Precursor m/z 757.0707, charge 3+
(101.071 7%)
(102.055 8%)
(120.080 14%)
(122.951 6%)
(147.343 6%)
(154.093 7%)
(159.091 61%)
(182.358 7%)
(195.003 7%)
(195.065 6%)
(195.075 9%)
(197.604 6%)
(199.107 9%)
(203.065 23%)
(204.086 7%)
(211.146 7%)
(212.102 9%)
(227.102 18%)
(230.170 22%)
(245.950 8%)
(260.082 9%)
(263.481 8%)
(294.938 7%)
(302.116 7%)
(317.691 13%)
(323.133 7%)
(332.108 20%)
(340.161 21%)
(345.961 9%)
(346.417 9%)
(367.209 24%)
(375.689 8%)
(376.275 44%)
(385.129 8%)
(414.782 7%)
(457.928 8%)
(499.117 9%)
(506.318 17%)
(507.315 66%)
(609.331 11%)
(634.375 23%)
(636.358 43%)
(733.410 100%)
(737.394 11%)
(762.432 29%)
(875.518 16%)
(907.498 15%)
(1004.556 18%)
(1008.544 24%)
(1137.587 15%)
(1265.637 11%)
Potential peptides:
1) (+229.16)-LYQQLEQETGIQTGYIR [high]
Modifications: a TMT 6/10/11-plex tag on the N-terminus; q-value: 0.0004; Species: Felis catus; Observed mass: 2268.190 Da
Explained peaks: 101.07 immonium Q, 102.06 immonium E, 230.17 intact tag, 506.32 b2, 609.33 y5, 634.38 b3, 737.39 y6, 762.43 b4, 875.52 b5, 907.50 y8, 1004.56 b6, 1008.54 y9, 1137.59 y10, 1265.64 y11

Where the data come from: This sample is of Felis catus origin. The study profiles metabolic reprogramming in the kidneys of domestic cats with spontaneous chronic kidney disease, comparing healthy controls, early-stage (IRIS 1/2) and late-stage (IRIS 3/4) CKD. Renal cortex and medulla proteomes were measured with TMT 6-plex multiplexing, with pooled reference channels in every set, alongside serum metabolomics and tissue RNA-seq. Sample conditions: material: kidney cortex. Digest: trypsin. Acquisition was done on Orbitrap Fusion Lumos.